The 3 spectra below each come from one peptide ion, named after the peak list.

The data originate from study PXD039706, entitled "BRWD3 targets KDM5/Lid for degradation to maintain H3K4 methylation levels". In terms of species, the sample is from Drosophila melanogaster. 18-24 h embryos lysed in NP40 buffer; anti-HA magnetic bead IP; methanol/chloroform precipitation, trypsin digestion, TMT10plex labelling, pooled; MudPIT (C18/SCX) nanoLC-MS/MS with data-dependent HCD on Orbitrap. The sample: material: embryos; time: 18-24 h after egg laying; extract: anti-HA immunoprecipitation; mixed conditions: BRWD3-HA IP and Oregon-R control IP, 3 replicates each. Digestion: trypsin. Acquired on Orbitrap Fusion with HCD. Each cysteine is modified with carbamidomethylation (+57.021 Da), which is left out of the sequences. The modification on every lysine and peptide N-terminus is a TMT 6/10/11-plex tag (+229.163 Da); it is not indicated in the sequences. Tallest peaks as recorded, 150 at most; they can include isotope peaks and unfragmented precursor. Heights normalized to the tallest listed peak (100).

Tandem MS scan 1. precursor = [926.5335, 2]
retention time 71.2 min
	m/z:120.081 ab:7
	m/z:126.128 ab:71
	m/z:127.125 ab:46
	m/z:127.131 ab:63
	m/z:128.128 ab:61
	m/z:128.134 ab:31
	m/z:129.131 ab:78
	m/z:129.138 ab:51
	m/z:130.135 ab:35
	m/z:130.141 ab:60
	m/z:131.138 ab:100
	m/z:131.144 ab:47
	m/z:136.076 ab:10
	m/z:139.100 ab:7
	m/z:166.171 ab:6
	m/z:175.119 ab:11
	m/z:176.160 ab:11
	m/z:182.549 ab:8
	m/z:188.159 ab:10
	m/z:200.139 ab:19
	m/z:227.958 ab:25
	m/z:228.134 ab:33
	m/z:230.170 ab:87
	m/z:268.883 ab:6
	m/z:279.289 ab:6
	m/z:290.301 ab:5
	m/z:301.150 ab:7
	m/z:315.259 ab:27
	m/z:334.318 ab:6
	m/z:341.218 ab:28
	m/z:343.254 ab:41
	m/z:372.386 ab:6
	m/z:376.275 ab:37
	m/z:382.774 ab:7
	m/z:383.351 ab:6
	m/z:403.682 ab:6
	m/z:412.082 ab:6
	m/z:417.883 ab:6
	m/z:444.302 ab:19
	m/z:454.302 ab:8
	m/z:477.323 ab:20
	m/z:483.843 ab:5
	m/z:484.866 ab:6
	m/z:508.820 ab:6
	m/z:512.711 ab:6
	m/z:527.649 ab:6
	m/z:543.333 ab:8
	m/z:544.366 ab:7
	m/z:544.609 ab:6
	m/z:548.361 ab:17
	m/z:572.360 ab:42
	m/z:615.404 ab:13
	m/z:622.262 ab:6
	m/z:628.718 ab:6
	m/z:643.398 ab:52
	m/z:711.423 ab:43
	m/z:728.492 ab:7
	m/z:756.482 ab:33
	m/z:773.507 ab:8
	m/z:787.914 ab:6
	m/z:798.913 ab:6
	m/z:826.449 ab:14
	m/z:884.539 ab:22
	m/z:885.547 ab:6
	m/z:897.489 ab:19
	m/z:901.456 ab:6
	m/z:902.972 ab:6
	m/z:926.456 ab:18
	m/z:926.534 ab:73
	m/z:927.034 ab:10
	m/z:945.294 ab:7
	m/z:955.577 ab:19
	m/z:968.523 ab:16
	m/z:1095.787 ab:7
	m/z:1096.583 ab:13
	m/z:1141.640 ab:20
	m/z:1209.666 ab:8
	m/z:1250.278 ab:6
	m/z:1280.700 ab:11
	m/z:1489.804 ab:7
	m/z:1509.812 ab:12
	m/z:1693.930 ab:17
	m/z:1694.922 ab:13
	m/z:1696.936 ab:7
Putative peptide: LTQAIQAADYATK 99%
Backbone bonds with an ion: 12 of 12; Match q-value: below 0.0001; Residues whose order the peaks leave open: none
Annotation:
376.275	y1+
477.323	y2+
548.361	y3+
711.423	y4+
826.449	y5+
897.489	y6+
968.523	y7+
1096.583	y8+
1209.666	y9+
1280.700	y10+
1509.812	y12+
343.254	b1+
444.302	b2+
572.360	b3+
643.398	b4+
756.482	b5+
884.539	b6+
955.577	b7+
1141.640	b9+
315.259	a1+
544.366	a3+
615.404	a4+
926.534	parent++
301.150	int(TQA)
136.076	imm Y
230.170	cleaved tag
126.128	reporter
127.125	reporter
127.131	reporter
128.128	reporter
128.134	reporter
129.131	reporter
129.138	reporter
130.135	reporter
130.141	reporter
131.138	reporter
131.144	reporter
885.547	b6+ M+1
927.034	parent++ M+1

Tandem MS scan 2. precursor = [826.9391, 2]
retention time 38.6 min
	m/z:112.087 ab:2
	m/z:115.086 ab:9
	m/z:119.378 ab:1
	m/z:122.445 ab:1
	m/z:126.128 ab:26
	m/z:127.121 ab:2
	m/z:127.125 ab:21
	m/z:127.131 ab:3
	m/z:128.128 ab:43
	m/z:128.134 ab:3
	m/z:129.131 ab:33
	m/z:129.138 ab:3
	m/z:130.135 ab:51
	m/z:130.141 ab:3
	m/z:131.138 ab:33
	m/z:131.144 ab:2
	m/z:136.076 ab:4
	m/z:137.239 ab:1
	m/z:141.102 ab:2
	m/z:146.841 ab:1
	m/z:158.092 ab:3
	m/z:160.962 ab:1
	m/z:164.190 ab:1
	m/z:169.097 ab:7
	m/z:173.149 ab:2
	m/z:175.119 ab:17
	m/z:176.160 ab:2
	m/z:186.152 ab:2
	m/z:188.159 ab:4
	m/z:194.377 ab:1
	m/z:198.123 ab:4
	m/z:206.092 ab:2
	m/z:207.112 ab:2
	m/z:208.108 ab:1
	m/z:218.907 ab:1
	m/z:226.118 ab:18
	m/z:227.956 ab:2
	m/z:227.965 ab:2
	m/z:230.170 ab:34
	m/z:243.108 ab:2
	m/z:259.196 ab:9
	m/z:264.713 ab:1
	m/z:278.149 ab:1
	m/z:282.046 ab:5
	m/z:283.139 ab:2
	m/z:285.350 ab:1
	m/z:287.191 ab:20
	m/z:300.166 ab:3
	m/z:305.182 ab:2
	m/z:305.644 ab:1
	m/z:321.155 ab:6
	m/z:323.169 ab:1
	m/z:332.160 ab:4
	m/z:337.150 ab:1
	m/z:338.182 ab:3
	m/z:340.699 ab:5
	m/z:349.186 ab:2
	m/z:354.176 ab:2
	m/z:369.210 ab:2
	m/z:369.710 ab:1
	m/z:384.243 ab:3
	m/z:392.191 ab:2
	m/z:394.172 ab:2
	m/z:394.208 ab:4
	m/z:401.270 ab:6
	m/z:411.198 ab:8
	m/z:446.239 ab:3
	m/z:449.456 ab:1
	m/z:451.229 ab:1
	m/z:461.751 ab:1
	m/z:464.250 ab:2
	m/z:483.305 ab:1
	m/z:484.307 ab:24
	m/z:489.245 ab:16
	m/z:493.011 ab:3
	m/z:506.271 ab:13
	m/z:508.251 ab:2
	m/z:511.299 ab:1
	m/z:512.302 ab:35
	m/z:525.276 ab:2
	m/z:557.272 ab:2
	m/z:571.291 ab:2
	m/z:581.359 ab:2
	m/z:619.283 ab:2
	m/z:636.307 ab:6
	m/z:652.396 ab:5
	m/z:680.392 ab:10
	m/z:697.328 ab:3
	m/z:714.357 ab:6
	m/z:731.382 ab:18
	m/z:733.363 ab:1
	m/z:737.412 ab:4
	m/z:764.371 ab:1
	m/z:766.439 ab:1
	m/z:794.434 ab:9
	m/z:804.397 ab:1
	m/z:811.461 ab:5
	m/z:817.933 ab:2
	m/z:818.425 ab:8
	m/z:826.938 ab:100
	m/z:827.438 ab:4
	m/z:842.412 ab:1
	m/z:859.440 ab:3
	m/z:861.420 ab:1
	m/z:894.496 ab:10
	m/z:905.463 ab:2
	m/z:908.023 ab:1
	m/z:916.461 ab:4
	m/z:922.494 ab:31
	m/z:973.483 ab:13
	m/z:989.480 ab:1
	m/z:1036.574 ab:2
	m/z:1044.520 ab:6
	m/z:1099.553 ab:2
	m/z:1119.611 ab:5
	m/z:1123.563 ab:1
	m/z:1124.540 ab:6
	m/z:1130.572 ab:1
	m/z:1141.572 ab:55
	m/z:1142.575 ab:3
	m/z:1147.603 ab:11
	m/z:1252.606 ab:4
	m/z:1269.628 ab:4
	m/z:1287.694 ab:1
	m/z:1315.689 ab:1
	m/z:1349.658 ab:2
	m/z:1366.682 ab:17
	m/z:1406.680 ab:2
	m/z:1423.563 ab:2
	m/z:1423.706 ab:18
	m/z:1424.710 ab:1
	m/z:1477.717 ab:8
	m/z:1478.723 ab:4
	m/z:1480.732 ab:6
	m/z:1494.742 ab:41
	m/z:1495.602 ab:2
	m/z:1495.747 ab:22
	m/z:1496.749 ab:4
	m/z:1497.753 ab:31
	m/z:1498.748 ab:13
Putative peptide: GPQPAGGQPQPAYR 99%
Backbone bonds with an ion: 11 of 13; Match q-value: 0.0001; Protein: BRWD3 (BRWD3, Q9VC96); Residues whose order the peaks leave open: P9-Q10, P11-A12
Annotation:
175.119	y1+
338.182	y2+
506.271	y4+
731.382	y6+
859.440	y7+
916.461	y8+
973.483	y9+
1044.520	y10+
1141.572	y11+
571.291	y11++
1269.628	y12+
1366.682	y13+
287.191	b1+
384.243	b2+
512.302	b3+
680.392	b5+
737.412	b6+
794.434	b7+
922.494	b8+
1147.603	b10+
1315.689	b12+
158.092	y1-NH3+
321.155	y2-NH3+
392.191	y3-NH3+
489.245	y4-NH3+
714.357	y6-NH3+
842.412	y7-NH3+
1124.540	y11-NH3+
1252.606	y12-NH3+
1349.658	y13-NH3+
905.463	b8-NH3+
1130.572	b10-NH3+
259.196	a1+
484.307	a3+
652.396	a5+
766.439	a7+
894.496	a8+
1119.611	a10+
1287.694	a12+
817.933	parent-H2O++
818.425	parent-NH3++
826.938	parent++
141.102	int(PA-CO)
169.097	int(PA)
198.123	int(PQ-CO)
226.118	int(PQ)
243.108	int(GGQ)
283.139	int(GQP)
323.169	int(PQP)
332.160	int(PAY)
354.176	int(QPQ)
394.208	int(PQPA)
411.198	int(GQPQ)
451.229	int(QPQP)
508.251	int(PQPAGG)
557.272	int(PQPAY)
112.087	imm R-NH3
136.076	imm Y
230.170	cleaved tag
126.128	reporter
127.121	reporter
127.125	reporter
127.131	reporter
128.128	reporter
128.134	reporter
129.131	reporter
129.138	reporter
130.135	reporter
130.141	reporter
131.138	reporter
131.144	reporter
827.438	parent++ M+1
1142.575	y11+ M+1

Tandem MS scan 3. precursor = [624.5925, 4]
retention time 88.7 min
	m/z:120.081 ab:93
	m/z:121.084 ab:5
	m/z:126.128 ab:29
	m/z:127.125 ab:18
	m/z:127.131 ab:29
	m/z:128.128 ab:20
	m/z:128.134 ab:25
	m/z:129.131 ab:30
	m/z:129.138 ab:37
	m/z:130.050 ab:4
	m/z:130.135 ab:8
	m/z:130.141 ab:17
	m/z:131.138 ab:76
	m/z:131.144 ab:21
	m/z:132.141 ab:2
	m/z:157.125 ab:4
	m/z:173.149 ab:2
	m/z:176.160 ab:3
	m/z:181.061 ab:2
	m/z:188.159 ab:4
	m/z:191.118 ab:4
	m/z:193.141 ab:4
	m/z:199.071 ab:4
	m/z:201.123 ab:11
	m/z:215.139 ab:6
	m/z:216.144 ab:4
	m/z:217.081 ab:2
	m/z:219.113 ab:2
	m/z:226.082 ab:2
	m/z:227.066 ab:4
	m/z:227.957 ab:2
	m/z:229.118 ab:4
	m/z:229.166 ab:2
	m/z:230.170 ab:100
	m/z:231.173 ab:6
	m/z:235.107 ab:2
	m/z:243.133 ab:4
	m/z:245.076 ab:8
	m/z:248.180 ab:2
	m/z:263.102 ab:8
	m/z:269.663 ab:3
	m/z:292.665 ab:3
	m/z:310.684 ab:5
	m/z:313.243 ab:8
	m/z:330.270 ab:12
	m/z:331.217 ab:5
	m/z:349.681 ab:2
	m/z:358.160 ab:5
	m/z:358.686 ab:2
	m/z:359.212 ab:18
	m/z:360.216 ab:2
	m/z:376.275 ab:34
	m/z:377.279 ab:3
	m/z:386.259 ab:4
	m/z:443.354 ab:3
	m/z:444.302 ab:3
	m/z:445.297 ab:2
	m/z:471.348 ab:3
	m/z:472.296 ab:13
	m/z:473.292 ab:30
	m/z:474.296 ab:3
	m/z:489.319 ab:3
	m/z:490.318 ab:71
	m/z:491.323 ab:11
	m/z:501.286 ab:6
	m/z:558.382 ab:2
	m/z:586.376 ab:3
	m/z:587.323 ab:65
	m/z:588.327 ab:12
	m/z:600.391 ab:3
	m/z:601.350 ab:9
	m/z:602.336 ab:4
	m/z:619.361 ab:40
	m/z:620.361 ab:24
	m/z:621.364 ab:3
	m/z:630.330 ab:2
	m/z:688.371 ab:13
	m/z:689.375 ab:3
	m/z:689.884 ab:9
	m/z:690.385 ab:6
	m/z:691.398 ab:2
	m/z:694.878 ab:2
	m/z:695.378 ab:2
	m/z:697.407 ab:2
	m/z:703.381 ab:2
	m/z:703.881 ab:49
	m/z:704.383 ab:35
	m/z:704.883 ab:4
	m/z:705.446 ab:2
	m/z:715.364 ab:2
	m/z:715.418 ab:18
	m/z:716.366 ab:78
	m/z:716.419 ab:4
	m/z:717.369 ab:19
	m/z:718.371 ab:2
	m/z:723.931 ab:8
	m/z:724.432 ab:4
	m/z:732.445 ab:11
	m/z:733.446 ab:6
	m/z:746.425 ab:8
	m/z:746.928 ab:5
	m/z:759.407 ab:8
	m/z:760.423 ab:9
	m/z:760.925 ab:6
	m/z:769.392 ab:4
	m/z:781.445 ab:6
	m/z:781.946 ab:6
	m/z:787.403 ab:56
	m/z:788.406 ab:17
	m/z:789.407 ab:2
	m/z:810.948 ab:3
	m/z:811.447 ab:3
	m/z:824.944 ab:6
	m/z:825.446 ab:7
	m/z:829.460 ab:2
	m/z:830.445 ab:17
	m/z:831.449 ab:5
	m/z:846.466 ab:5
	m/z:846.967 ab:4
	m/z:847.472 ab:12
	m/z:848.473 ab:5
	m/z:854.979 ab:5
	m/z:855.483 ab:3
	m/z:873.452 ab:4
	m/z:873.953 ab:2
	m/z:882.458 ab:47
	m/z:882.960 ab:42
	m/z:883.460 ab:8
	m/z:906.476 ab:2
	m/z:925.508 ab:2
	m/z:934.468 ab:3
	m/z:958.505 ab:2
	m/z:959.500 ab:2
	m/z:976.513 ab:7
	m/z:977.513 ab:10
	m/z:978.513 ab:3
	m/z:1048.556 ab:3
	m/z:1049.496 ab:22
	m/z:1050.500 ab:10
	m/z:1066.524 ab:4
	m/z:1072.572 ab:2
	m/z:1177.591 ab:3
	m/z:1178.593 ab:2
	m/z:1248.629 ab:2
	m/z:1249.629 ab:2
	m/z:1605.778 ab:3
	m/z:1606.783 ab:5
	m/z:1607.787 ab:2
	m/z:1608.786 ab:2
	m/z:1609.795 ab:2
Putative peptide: ELDEAFDKIEDLENK 99%
Backbone bonds with an ion: 14 of 14; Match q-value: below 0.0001; Protein: Myosin heavy chain, non-muscle (zip, Q99323); Residues whose order the peaks leave open: none
Annotation:
376.275	y1+
490.318	y2+
619.361	y3+
732.445	y4+
847.472	y5+
976.513	y6+
723.931	y8++
781.445	y9++
854.979	y10++
359.212	b1+
472.296	b2+
587.323	b3+
716.366	b4+
787.403	b5+
934.468	b6+
1049.496	b7+
703.881	b8++
760.423	b9++
824.944	b10++
882.458	b11++
473.292	y2-NH3+
601.350	y3-H2O+
602.336	y3-NH3+
715.418	y4-NH3+
829.460	y5-H2O+
830.445	y5-NH3+
958.505	y6-H2O+
1072.572	y7-NH3+
846.466	y10-NH3++
769.392	b5-H2O+
694.878	b8-H2O++
873.452	b11-H2O++
331.217	a1+
444.302	a2+
688.371	a4+
759.407	a5+
906.476	a6+
191.118	int(AF-CO)
201.123	int(LD-CO)
215.139	int(IE-CO)
217.081	int(DE-CO)
219.113	int(AF)
227.066	int(DE-H2O)
229.118	int(LD)
235.107	int(FD-CO)
243.133	int(IE)
245.076	int(DE)
263.102	int(FD)
358.160	int(LDE)
443.354	int(KI-CO)
471.348	int(KI)
586.376	int(DKI)
600.391	int(KIE)
620.361	int(FDK)
691.398	int(AFDK)
733.446	int(FDKI)
120.081	imm F
230.170	cleaved tag
126.128	reporter
127.125	reporter
127.131	reporter
128.128	reporter
128.134	reporter
129.131	reporter
129.138	reporter
130.135	reporter
130.141	reporter
131.138	reporter
131.144	reporter
121.084	imm F M+1
132.141	reporter M+1
231.173	cleaved tag M+1
360.216	b1+ M+1
377.279	y1+ M+1
474.296	y2-NH3+ M+1
491.323	y2+ M+1
588.327	b3+ M+1
621.364	int(FDK) M+1
689.375	a4+ M+1
695.378	b8-H2O++ M+1
704.383	b8++ M+1
704.883	b8++ M+2
716.419	y4-NH3+ M+1
717.369	b4+ M+1
718.371	b4+ M+2
724.432	y8++ M+1
760.925	b9++ M+1
781.946	y9++ M+1
788.406	b5+ M+1
789.407	b5+ M+2
825.446	b10++ M+1
831.449	y5-NH3+ M+1
846.967	y10-NH3++ M+1
848.473	y5+ M+1
855.483	y10++ M+1
873.953	b11-H2O++ M+1
882.960	b11++ M+1
883.460	b11++ M+2
959.500	y6-H2O+ M+1
1050.500	b7+ M+1